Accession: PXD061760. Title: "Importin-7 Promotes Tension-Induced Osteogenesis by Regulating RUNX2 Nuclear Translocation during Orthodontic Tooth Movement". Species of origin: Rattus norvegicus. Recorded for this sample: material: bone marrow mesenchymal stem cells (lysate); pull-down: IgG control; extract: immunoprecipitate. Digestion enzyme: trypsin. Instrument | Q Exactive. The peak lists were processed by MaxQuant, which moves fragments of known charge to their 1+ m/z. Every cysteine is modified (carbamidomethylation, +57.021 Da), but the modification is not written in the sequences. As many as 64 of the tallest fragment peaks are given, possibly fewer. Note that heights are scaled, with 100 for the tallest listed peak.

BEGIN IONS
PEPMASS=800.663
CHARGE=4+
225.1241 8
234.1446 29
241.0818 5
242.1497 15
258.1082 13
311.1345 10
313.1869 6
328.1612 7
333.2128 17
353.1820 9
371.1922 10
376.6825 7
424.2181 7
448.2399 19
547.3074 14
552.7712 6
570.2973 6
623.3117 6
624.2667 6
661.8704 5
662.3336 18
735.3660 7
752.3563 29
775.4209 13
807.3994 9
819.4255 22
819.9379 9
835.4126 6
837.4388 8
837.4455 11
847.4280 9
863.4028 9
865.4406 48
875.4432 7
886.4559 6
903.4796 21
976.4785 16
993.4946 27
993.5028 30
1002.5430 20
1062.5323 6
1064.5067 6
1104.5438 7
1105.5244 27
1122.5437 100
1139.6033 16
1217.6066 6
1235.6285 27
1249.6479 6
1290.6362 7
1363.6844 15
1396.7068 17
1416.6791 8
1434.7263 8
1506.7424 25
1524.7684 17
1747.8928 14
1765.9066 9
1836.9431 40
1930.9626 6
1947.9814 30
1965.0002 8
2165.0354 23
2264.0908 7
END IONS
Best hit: KLHDEEIQELQAQIQEQHVQIDVDVSK, probability 99%
Mods: none
Calculated monoisotopic mass: 3198.6157 Da
Intensity explained: 80%
Bond coverage: 20 of 26
Stretches of unproven order: K1-E5, E16-Q17, S26-K27
Ion assignments: 234.14 y2; 333.21 y3; 448.24 y4; 547.31 y5; 662.33 y6; 775.42 y7; 903.48 y8; 1002.54 y9; 1139.60 y10; 1396.71 y12; 1524.77 y13; 819.43 y14^2; 1765.91 y15; 1836.94 y16; 1965.00 y17; 623.31 b5; 752.36 b6; 376.68 b6^2; 865.44 b7; 993.50 b8; 1122.54 b9; 1235.63 b10; 1363.68 b11; 1434.73 b12; 886.46 y8-NH3; 1249.65 y11-H2O; 1506.74 y13-H2O; 1747.89 y15-H2O; 1947.98 y17-NH3; 847.43 b7-H2O; 424.22 b7-H2O^2; 976.48 b8-NH3; 1105.52 b9-NH3; 552.77 b9-H2O^2; 1217.61 b10-H2O; 837.45 a7; 242.15 internal IQ; 258.11 internal QE; 313.19 internal LQA; 328.16 internal QAQ; 353.18 internal EIQ-H2O; 371.19 internal EIQ